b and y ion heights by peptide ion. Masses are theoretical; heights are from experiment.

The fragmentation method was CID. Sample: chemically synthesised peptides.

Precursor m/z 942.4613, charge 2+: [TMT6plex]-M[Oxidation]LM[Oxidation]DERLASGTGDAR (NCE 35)
1132.571,100.0% y11; 1638.766,79.8% b13; 752.352,47.6% b4;
624.302,31.0% y12^2+; 881.395,22.6% b5; 1003.528,19.0% y10;
847.427,17.9% y9; 819.887,7.1% b13^2+; 566.789,6.0% y11^2+;
734.343,6.0% y8; 855.405,6.0% b14^2+; 502.268,4.8% y10^2+;
663.306,4.8% y7; 754.362,4.8% y14^2+; 1247.597,4.8% y12;
576.274,3.6% y6; 1709.804,3.6% b14; 418.204,2.4% y4;
637.325,2.4% b3; 1037.496,2.4% b6; 1150.580,2.4% b7;
377.206,1.2% b1; 1221.617,1.2% b8; 1308.649,1.2% b9

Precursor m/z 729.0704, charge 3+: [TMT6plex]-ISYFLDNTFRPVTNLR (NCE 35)
609.341,100.0% y10^2+; 968.529,41.0% b6; 921.979,28.0% y15^2+;
699.415,25.0% y6; 949.504,18.0% b14^2+; 740.418,10.0% b4;
1006.046,10.0% b15^2+; 743.898,7.0% b10^2+; 878.462,7.0% y14^2+;
593.350,6.0% b3; 853.502,5.0% b5; 892.483,5.0% b13^2+;
343.254,4.0% b1; 841.959,4.0% b12^2+; 430.286,3.0% b2;
503.294,3.0% y4; 1082.572,3.0% b7; 552.320,2.0% y9^2+;
796.931,2.0% y13^2+; 1183.620,2.0% b8; 602.362,1.0% y5;
666.855,1.0% y11^2+

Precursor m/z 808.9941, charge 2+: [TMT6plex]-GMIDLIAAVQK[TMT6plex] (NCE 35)
646.343,100.0% b4; 971.645,67.0% y7; 745.477,58.0% y5;
872.511,42.0% b6; 759.427,38.0% b5; 1014.586,31.0% b8;
504.334,30.0% y2; 674.440,30.0% y4; 943.548,29.0% b7;
603.403,25.0% y3; 858.561,25.0% y6; 1086.672,24.0% y8;
1113.654,22.0% b9; 376.276,19.0% y1; 418.232,18.0% b2;
531.316,14.0% b3; 1199.756,13.0% y9; 1241.713,9.0% b10;
287.192,5.0% b1; 486.326,4.0% y7^2+; 1330.797,2.0% y10

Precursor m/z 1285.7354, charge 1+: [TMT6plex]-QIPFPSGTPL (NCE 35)
1057.588,100.0% b8; 715.434,57.0% b4; 815.430,57.0% y8;
471.313,41.0% b2; 928.514,19.0% y9; 571.309,18.0% y6;
956.540,14.0% b7; 899.519,13.0% b6; 358.229,4.0% b1;
568.366,4.0% b3; 718.377,2.0% y7; 1154.641,2.0% b9;
812.487,1.0% b5

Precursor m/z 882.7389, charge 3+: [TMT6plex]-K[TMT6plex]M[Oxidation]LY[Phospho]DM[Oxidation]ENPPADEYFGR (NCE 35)
798.366,100.0% b8^2+; 1051.484,87.0% y9; 603.306,61.0% b5^2+;
1052.972,51.0% b13^2+; 671.315,31.0% y5; 847.548,25.0% b3;
988.451,24.0% b12^2+; 526.246,21.0% y9^2+; 1165.527,20.0% y10;
741.345,19.0% b7^2+; 954.432,18.0% y8; 956.877,17.0% y15^2+;
734.464,15.0% b2; 1441.605,15.0% y12; 542.272,12.0% y4;
857.379,11.0% y7; 786.342,6.0% y6; 1205.604,6.0% b5;
1208.038,6.0% b15^2+; 676.823,5.0% b6^2+; 1595.725,5.0% b8;
545.792,4.0% b4^2+; 930.938,4.0% b11^2+; 1236.549,4.0% b16^2+;
477.719,3.0% y8^2+; 587.428,3.0% b1; 1134.504,3.0% b14^2+;
294.218,2.0% b1^2+; 367.735,2.0% b2^2+; 379.209,2.0% y3;
424.277,2.0% b3^2+; 721.306,2.0% y12^2+; 778.820,2.0% y13^2+;
895.419,2.0% b10^2+; 1294.570,2.0% y11; 1481.682,2.0% b7;
1090.577,1.0% b4